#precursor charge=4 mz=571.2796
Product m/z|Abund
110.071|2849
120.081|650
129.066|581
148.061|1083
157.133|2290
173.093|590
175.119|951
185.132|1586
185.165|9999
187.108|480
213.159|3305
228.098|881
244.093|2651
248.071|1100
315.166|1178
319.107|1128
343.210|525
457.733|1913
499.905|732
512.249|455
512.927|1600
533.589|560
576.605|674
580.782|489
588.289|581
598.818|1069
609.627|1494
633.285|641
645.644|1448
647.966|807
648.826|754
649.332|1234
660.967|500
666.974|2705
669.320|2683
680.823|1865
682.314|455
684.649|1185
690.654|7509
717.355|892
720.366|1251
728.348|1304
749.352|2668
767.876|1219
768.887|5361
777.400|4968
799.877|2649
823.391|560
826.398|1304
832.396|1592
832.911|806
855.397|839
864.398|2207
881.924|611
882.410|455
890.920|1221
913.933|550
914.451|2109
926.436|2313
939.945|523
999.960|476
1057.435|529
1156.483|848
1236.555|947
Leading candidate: VLAGDVETHAEM(ox)VHGAFQAQR
Match confidence: high
Elemental formula: C97H152N30O32S | Mass error: -0.7 ppm | Share of listed intensity explained: 62% | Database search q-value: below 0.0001 | Source protein: Adenylyl cyclase-associated protein 2 (Cap2, Q9CYT6) | Location: 66-86 | Species: Mus musculus | Measured neutral mass: 2281.089 Da
Explained peaks:
185.165,a2
690.654,y19(3+)
777.400,y7
213.159,b2
110.071,Imm-H
666.974,y18(3+)
749.352,y13(2+)
244.093,internal AGD
799.877,y14(2+)
864.398,y15(2+)
914.451,y8
457.733,y8(2+)
680.823,y12(2+)
832.396,y15-CH4SO(2+)
609.627,y16(3+)
728.348,y20(3+)
890.920,b17(2+)
767.876,y14-CH4SO(2+)
175.119,y1
717.355,y13-CH4SO(2+)
855.397,y15-H2O(2+)
647.966,y17(3+)
648.826,y12-CH4SO(2+)
499.905,y13(3+)
576.605,y15(3+)
120.081,Imm-F
129.066,internal AG
533.589,y14(3+)
913.933,y16(2+)
580.782,y10(2+)
999.960,y18(2+)

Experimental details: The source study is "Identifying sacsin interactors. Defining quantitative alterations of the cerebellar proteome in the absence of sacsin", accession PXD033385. The study's record names Homo sapiens and Mus musculus. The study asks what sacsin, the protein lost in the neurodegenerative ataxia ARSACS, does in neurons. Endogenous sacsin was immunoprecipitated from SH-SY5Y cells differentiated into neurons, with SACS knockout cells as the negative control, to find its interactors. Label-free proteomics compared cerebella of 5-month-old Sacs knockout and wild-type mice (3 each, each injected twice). Conditions of this sample: strain: C57BL/6; material: cerebellum; genotype: Sacs knockout; extract: whole tissue lysate (8 M urea); method: Orbitrap Exploris 480. Digestion protease: trypsin. Ion dissociation was performed by HCD.